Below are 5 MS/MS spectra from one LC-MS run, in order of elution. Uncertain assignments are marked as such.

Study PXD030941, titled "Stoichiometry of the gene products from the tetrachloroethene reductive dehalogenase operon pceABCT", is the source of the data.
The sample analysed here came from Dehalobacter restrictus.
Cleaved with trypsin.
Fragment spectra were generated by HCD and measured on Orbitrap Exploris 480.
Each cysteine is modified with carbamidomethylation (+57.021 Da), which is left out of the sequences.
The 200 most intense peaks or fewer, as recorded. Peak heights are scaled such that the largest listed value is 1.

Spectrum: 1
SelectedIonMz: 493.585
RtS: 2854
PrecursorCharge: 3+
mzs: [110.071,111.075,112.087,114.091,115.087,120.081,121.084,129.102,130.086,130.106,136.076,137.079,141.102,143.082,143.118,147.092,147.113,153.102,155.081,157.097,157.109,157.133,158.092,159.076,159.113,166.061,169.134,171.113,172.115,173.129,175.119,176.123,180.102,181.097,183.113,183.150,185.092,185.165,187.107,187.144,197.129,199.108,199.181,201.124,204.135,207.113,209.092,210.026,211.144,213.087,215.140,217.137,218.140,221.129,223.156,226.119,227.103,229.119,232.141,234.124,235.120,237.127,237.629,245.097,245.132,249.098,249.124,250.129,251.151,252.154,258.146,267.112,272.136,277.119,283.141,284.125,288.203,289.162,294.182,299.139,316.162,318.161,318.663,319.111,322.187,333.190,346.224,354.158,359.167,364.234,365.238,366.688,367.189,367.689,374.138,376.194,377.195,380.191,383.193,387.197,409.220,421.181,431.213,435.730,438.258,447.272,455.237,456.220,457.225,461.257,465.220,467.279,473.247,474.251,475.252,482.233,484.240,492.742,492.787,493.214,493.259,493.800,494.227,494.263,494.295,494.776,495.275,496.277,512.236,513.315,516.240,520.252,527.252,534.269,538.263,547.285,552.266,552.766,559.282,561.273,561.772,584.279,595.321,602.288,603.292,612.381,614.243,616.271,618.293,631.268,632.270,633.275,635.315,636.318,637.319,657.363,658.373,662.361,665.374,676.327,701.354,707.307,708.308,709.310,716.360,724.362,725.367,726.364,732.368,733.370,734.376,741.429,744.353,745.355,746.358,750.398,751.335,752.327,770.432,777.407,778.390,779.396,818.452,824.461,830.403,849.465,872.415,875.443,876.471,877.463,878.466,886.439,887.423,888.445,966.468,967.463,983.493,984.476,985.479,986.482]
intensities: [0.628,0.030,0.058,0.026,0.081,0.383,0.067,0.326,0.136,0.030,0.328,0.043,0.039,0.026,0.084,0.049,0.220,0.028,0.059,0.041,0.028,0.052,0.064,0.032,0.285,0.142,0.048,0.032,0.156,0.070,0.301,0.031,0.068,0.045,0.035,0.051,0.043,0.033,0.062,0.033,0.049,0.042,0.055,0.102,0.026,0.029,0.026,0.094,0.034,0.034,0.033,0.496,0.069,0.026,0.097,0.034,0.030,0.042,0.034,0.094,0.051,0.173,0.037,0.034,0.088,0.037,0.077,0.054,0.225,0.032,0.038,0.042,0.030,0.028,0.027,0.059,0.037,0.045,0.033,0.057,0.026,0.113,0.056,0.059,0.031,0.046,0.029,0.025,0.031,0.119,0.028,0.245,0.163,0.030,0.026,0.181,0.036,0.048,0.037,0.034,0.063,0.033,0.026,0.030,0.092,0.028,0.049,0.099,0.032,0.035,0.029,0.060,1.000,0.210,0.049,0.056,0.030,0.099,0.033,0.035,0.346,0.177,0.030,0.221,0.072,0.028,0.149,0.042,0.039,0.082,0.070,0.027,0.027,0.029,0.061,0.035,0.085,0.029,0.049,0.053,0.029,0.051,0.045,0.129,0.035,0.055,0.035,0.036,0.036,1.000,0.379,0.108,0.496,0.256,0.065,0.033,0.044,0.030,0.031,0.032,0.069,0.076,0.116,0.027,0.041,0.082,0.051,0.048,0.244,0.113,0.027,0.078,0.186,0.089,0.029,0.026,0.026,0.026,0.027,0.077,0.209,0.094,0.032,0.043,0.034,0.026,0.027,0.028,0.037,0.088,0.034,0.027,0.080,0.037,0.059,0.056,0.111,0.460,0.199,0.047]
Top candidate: MIIHPGQ(+0.98)VEPSNR [0.98]
Fragment matches: Imm-H 110.071, Imm-H iso1 111.075, Imm-R-NH3 112.087, y1-H2O 157.109, y1-NH3 158.092, y1 175.119, y1 iso1 176.123, a2 217.137, a2 iso1 218.140, y4²⁺ 237.127, y4²⁺ iso1 237.629, b2 245.132, y2-NH3 272.136, internal PGQ(+0.98) 284.125, y2 289.162, y3-NH3 359.167, internal IIH 364.234, internal IIH iso1 365.238, y3 376.194, y3 iso1 377.195, internal PGQ(+0.98)V 383.193, internal HPGQ(+0.98) 421.181, y4-H2O 455.237, y4-NH3 456.220, y4-NH3 iso1 457.225, a4 467.279, y4 473.247, y4 iso1 474.251, y4 iso2 475.252, b4 495.275, b4 iso1 496.277, internal PGQ(+0.98)VE 512.236, y10-H2O²⁺ 552.266, y10-H2O²⁺ iso1 552.766, y10²⁺ 561.273, y10²⁺ iso1 561.772, y5-H2O 584.279, y5 602.288, y5 iso1 603.292, y6 701.354, a7 750.398, b7 778.390, b7 iso1 779.396, y7 830.403, a8 849.465, b8 877.463, b8 iso1 878.466, y8 887.423, y9-H2O 966.468, y9-H2O iso1 967.463, y9 984.476, y9 iso1 985.479, y9 iso2 986.482

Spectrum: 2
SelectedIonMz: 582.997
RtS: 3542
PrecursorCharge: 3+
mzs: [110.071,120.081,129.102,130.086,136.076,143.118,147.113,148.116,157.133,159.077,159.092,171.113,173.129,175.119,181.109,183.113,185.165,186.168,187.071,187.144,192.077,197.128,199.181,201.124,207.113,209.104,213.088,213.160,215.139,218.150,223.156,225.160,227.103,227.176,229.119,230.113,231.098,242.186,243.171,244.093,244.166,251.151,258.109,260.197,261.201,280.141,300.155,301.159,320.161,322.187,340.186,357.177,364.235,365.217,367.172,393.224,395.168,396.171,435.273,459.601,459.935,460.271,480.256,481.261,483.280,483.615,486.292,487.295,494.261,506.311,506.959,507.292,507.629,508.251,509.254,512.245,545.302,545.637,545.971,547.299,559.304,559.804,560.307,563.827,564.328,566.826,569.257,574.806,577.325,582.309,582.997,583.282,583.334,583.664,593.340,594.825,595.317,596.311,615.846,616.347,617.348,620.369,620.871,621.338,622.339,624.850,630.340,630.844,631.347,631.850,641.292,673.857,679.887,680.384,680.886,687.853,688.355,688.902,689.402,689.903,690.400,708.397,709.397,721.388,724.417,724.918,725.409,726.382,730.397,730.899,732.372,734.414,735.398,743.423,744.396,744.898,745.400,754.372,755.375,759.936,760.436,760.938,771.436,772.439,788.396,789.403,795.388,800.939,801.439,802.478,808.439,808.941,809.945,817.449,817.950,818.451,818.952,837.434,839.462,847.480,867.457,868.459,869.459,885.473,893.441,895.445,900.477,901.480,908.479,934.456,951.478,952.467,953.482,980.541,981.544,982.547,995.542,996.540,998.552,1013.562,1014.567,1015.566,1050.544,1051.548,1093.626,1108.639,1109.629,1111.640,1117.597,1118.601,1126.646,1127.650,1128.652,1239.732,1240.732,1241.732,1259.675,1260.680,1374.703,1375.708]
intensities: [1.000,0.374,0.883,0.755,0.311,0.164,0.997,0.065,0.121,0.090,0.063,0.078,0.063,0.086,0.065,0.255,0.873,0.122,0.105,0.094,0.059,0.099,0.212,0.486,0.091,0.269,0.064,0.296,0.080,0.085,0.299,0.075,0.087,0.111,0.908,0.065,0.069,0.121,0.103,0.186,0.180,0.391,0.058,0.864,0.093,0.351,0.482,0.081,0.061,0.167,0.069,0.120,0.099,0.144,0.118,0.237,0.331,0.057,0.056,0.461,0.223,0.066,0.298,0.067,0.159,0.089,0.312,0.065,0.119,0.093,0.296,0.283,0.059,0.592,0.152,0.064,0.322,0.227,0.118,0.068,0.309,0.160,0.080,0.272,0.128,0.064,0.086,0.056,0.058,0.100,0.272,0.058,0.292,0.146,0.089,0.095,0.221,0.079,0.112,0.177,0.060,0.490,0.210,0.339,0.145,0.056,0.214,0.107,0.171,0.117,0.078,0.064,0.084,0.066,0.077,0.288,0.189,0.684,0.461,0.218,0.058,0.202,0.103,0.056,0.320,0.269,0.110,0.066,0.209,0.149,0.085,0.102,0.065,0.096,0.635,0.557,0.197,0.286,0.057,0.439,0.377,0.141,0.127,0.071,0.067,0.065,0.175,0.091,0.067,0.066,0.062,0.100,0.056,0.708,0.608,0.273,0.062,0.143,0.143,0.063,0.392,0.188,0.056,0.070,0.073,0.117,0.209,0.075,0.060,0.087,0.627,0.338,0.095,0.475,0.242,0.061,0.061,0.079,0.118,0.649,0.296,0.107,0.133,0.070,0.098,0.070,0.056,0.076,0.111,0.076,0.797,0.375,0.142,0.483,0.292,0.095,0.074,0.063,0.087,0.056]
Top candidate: unassigned

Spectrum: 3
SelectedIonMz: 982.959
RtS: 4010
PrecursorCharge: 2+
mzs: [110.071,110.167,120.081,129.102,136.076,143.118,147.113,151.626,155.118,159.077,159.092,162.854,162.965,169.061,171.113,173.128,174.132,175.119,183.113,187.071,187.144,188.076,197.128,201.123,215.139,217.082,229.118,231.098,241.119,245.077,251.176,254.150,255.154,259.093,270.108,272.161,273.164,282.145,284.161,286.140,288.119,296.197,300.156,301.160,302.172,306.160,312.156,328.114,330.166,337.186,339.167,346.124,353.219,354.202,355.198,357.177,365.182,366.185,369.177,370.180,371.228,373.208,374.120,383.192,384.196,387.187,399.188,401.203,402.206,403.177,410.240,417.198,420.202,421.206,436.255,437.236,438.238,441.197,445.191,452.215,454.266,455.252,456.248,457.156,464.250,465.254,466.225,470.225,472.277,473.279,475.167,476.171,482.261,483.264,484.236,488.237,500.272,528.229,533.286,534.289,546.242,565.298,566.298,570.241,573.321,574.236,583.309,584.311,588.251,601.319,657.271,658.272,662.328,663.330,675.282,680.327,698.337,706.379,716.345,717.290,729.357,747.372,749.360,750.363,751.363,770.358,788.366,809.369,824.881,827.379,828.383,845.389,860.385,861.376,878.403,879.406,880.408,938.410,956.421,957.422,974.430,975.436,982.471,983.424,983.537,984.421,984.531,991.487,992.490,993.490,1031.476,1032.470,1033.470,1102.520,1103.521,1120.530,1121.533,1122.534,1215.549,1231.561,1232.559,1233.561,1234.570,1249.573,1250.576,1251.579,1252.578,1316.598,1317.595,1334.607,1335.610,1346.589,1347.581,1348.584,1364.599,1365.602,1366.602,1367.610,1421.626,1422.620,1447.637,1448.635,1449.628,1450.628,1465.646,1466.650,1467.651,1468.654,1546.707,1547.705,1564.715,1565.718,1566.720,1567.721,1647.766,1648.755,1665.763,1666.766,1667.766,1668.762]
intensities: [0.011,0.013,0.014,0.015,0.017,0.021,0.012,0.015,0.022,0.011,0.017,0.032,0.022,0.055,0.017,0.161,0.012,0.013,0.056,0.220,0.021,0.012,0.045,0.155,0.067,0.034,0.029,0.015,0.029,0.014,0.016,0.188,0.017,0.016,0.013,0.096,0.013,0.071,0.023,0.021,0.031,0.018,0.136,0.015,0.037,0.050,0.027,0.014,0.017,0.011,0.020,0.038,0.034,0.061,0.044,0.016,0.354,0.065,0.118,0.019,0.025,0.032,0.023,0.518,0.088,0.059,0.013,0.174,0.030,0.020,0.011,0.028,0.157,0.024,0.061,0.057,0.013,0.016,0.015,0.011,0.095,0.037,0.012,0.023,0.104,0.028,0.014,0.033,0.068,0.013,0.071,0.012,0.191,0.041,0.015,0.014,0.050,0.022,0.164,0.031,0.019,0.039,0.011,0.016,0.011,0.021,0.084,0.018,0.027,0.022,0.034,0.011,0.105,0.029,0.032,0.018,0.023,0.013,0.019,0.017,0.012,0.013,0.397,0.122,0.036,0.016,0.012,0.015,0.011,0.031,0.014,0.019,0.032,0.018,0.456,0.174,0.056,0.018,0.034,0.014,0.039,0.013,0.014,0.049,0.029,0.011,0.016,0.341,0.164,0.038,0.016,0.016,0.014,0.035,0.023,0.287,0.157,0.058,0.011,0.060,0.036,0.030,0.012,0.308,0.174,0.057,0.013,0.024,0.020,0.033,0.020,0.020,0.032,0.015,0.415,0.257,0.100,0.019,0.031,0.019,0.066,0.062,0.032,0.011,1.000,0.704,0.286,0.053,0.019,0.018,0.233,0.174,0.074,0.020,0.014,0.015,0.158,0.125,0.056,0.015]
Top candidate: EGITVTDEEIESEINRM [0.99]
Fragment matches: internal GI-CO 143.118, a2 159.077, b2-H2O 169.061, internal GI 171.113, internal TV-CO 173.128, internal TV-CO iso1 174.132, internal TV-H2O 183.113, b2 187.071, internal IT-CO 187.144, b2 iso1 188.076, internal IT-H2O 197.128, internal TV 201.123, internal IT 215.139, internal TD 217.082, internal EE-CO 231.098, internal DE 245.077, internal EE 259.093, a3 272.161, a3 iso1 273.164, b3-H2O 282.145, internal TVT-H2O 284.161, b3 300.156, b3 iso1 301.160, internal TVT 302.172, y2 306.160, internal IES-H2O 312.156, internal TDE-H2O 328.114, internal IES 330.166, internal EIN-H2O 339.167, internal TDE 346.124, internal EIN 357.177, internal GITV 371.228, a4 373.208, internal DEE 374.120, b4-H2O 383.192, b4-H2O iso1 384.196, b4 401.203, b4 iso1 402.206, y3-NH3 403.177, internal TVTD 417.198, y3 420.202, y3 iso1 421.206, internal VTDE 445.191, a5 472.277, a5 iso1 473.279, internal TDEE 475.167, internal TDEE iso1 476.171, b5-H2O 482.261, b5-H2O iso1 483.264, b5 500.272, y4 533.286, y4 iso1 534.289, a6 573.321, b6-H2O 583.309, b6-H2O iso1 584.311, b6 601.319, y5 662.328, y5 iso1 663.330, b7-H2O 698.337, b7 716.345, y6 749.360, y6 iso1 750.363, y6 iso2 751.363, b8-H2O 827.379, b8-H2O iso1 828.383, b8 845.389, y7-H2O 860.385, y7-NH3 861.376, y7 878.403, y7 iso1 879.406, y7 iso2 880.408, b9-H2O 956.421, b9-H2O iso1 957.422, b9 974.430, b9 iso1 975.436, y8 991.487, y8 iso1 992.490, y8 iso2 993.490, y9-H2O 1102.520, y9-H2O iso1 1103.521, y9 1120.530, y9 iso1 1121.533, y9 iso2 1122.534, y10-H2O 1231.561, y10-H2O iso1 1232.559, y10-H2O iso2 1233.561, y10-H2O iso3 1234.570, y10 1249.573, y10 iso1 1250.576, y10 iso2 1251.579, y10 iso3 1252.578, y11-H2O 1346.589, y11-NH3 1347.581, y11-NH3 iso1 1348.584, y11 1364.599, y11 iso1 1365.602, y11 iso2 1366.602, y11 iso3 1367.610, y12-H2O 1447.637, y12-H2O iso1 1448.635, y12-H2O iso2 1449.628, y12-H2O iso3 1450.628, y12 1465.646, y12 iso1 1466.650, y12 iso2 1467.651, y12 iso3 1468.654, y13-H2O 1546.707, y13-H2O iso1 1547.705, y13 1564.715, y13 iso1 1565.718, y13 iso2 1566.720, y13 iso3 1567.721, y14-H2O 1647.766, y14 1665.763, y14 iso1 1666.766, y14 iso2 1667.766, y14 iso3 1668.762

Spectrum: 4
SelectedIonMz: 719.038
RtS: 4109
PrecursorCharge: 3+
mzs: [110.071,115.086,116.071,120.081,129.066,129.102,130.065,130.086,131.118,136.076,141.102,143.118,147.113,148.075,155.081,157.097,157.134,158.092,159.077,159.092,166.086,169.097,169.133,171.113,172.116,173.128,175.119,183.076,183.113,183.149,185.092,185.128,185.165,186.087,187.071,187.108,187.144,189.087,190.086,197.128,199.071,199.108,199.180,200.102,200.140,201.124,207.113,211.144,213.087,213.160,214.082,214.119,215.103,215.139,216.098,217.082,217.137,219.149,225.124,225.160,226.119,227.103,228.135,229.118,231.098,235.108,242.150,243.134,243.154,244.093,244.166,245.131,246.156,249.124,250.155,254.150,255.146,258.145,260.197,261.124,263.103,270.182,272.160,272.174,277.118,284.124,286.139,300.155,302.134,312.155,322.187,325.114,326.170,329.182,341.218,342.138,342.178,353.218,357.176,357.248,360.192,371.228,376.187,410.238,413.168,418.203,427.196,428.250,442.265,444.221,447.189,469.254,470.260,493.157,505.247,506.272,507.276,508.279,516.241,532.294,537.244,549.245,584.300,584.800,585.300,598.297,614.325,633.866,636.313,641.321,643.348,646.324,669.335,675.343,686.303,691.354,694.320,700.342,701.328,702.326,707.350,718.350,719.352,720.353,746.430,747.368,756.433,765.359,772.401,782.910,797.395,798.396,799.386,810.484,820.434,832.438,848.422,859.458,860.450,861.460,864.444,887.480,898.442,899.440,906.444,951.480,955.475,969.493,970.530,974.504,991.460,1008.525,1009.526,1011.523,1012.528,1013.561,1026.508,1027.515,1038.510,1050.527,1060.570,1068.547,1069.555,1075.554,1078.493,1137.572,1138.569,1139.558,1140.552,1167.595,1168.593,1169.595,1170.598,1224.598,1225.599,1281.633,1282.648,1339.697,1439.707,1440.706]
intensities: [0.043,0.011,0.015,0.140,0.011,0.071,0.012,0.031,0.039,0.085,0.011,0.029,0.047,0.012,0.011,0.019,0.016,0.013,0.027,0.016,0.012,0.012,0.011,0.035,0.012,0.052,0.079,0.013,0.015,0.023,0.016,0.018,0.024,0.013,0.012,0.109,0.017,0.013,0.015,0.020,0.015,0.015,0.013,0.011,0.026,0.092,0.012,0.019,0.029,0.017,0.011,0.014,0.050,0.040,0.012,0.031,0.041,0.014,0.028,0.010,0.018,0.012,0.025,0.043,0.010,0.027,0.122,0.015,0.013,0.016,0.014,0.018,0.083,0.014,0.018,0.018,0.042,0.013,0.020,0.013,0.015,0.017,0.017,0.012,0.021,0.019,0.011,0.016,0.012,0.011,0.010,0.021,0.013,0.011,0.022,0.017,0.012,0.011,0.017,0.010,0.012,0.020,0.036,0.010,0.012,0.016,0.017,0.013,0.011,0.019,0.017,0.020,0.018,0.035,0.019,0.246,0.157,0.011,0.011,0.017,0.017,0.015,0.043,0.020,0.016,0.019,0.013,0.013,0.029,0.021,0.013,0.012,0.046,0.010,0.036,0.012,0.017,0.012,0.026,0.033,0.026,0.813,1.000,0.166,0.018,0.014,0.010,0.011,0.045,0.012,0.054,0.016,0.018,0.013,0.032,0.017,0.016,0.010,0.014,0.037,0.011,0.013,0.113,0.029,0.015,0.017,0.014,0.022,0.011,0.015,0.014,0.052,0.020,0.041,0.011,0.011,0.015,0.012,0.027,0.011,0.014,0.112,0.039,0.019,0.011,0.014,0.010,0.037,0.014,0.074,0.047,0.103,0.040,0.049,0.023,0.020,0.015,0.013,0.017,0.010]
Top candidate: IQVEFVSANPTGLLHMGN(+0.98)AR [0.95]
Fragment matches: Imm-H 110.071, Imm-F 120.081, y1-NH3 158.092, y1 175.119, b2-NH3 225.124, b2 242.150, b2 iso1 243.154, internal GN(+0.98)A 244.093, y2 246.156, internal TGL-H2O 254.150, internal VSA 258.145, internal TGL 272.160, b3 341.218, internal QVE 357.176, internal VEF 376.187, y4 418.203, y5 549.245, y11²⁺ 584.300, y11²⁺ iso1 584.800, y11²⁺ iso2 585.300, y12²⁺ 641.321, y6 686.303, y7 799.386, b16-H2O²⁺ 860.450, b18²⁺ 955.475, y9 969.493, y11 1167.595, y11 iso1 1168.593, y12 1281.633, b13-NH3 1339.697, y14 1439.707, y14 iso1 1440.706

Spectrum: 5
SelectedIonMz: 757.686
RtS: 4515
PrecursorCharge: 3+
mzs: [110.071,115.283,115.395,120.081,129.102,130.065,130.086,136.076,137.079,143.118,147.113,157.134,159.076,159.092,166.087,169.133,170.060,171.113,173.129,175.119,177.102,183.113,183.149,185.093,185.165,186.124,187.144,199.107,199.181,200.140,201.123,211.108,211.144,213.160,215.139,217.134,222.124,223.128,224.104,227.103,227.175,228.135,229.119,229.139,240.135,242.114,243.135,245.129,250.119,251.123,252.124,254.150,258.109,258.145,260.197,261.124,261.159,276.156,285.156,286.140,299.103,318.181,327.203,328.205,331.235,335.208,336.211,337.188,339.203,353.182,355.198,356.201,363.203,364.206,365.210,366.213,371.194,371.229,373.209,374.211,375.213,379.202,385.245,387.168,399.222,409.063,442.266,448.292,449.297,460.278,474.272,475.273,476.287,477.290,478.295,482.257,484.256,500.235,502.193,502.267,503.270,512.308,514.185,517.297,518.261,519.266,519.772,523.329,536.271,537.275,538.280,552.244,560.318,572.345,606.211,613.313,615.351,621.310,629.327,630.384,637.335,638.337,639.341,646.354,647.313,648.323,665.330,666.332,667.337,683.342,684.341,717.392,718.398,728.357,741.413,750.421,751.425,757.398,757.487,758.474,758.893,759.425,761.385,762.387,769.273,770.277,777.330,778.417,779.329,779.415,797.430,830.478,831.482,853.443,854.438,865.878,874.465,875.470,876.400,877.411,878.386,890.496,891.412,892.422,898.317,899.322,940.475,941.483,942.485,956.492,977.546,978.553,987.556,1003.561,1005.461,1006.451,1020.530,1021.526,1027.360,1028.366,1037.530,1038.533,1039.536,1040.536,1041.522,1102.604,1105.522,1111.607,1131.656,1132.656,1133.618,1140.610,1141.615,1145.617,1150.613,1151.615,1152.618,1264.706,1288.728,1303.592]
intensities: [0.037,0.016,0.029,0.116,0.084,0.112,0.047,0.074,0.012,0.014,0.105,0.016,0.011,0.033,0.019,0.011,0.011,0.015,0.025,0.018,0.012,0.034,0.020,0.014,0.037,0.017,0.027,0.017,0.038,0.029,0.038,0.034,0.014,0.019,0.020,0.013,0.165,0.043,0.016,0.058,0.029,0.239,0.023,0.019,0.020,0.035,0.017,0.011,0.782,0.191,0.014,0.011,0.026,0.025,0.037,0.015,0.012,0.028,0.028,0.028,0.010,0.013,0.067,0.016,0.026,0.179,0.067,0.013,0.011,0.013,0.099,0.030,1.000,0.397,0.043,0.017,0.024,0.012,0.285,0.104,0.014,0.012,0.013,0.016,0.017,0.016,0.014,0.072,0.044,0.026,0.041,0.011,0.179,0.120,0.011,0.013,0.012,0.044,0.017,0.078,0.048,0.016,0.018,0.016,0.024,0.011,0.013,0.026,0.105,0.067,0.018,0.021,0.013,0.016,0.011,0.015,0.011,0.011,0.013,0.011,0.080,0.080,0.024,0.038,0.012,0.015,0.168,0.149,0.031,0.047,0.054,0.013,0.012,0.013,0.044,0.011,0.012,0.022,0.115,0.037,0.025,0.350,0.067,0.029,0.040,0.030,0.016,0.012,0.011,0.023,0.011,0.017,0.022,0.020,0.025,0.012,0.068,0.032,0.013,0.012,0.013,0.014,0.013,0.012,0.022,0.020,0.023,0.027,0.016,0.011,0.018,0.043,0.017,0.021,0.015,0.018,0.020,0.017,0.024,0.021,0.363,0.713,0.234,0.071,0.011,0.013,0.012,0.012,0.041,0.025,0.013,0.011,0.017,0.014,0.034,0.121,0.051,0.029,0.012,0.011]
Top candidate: INVPEYEEVGTLLDWEALK plus an iron(III) ion in place of three protons (+52.911 Da), site not determined [0.40] / anything else [0.60]
Fragment matches: y1-H2O 129.102, y1-NH3 130.086, Imm-Y 136.076, Imm-Y iso1 137.079, y1 147.113, Imm-W 159.092, a2 200.140, b2-NH3 211.108, b2 228.135, b2 iso1 229.139, y2 260.197, b3 327.203, b3 iso1 328.205, y3 331.235, y4-H2O 442.266, y4 460.278, b5 606.211, y5-NH3 629.327, y5 646.354, y6 761.385, y6 iso1 762.387, b6 769.273, b6 iso1 770.277, y7 874.465, y7 iso1 875.470, b7 898.317, b7 iso1 899.322, y8 987.556, b8 1027.360, b8 iso1 1028.366, y10 1145.617